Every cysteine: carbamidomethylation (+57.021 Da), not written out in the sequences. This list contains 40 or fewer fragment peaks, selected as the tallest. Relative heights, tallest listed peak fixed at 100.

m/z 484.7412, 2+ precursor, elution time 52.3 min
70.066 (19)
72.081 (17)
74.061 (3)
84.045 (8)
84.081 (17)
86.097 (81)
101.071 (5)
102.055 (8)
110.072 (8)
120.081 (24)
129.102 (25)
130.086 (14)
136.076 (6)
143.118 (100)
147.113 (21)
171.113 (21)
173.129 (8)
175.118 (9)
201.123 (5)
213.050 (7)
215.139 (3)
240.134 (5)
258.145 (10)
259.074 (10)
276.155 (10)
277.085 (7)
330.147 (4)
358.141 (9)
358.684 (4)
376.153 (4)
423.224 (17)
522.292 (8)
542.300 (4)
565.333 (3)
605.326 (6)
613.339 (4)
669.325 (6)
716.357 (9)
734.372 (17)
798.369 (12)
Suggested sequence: GLEM(+15.99)VFEK (0.99)
Mods: oxidation on M4; Molecular formula: C43H69N9O14S; Error: -0.6 ppm; Cleavages seen: 6 of 7; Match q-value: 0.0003; Observed mass: 967.468 Da; Order taken from the database: G1-L2
Fragment assignments:
70.066 (19) "unknown"
72.081 (17) "imm. V"
74.061 (3) "unknown"
84.045 (8) "imm. E-H2O"
84.081 (17) "imm. K-NH3"
86.097 (81) "imm. L/I"
101.071 (5) "unknown"
102.055 (8) "imm. E"
110.072 (8) "unknown"
120.081 (24) "imm. F"
129.102 (25) "y1-H2O"
130.086 (14) "y1-NH3"
136.076 (6) "unknown"
143.118 (100) "a2"
147.113 (21) "y1"
171.113 (21) "b2"
173.129 (8) "unknown"
175.118 (9) "unknown"
201.123 (5) "unknown"
213.050 (7) "unknown"
215.139 (3) "unknown"
240.134 (5) "unknown"
258.145 (10) "y2-H2O"
259.074 (10) "internal EM(+15.99)-H2O"
276.155 (10) "y2"
277.085 (7) "internal EM(+15.99)"
330.147 (4) "unknown"
358.141 (9) "internal EM(+15.99)V-H2O"
358.684 (4) "unknown"
376.153 (4) "internal EM(+15.99)V"
423.224 (17) "y3"
522.292 (8) "y4"
542.300 (4) "unknown"
565.333 (3) "unknown"
605.326 (6) "y5-CH4SO"
613.339 (4) "unknown"
669.325 (6) "y5"
716.357 (9) "unknown"
734.372 (17) "y6-CH4SO"
798.369 (12) "y6"

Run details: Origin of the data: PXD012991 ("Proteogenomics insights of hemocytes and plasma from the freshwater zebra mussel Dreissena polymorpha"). Derived from Dreissena polymorpha. Proteolysis: trypsin. These spectra were measured on Q Exactive.